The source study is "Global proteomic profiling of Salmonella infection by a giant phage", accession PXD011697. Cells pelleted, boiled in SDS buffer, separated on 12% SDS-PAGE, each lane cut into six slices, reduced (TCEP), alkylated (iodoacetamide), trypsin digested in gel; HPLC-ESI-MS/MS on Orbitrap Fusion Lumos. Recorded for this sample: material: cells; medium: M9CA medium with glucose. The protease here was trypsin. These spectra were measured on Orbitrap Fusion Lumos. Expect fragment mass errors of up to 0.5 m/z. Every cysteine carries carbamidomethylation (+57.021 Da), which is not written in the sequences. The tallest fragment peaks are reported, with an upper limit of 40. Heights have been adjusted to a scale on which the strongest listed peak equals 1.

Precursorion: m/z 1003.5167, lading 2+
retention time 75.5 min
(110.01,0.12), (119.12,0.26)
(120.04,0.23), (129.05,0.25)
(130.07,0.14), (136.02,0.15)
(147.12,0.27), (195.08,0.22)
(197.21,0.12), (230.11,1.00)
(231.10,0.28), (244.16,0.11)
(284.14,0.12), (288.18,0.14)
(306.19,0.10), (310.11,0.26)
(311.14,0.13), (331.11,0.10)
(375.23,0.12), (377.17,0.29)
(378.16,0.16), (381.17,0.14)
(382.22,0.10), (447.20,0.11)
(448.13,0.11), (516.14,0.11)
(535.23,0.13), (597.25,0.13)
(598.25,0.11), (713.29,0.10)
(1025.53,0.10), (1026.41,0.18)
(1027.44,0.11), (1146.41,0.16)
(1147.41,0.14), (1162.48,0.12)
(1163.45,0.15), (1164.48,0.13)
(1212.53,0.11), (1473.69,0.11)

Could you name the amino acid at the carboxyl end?
Lysine (K)

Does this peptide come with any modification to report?
No.

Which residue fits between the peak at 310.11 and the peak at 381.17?
Here the gap is 71.06, a match for alanine (A) with its residue mass of 71.04.

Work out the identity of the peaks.
mz,ion
147.12,y1 +K
310.11,y2 +Y
381.17,y3 +A
597.25,y5 +TD
1025.53,y9
1162.48,y10 +H
230.11,b2 +TQ
377.17,b3 +F
448.13,b4 +A
535.23,b5 +S
129.05,y1-H2O
713.29,b7-H2O
110.01,immonium H
120.04,immonium F
136.02,immonium Y

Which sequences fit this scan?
{"TQFASPVLHSLLDTDAYK": "99%"}

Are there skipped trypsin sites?
No.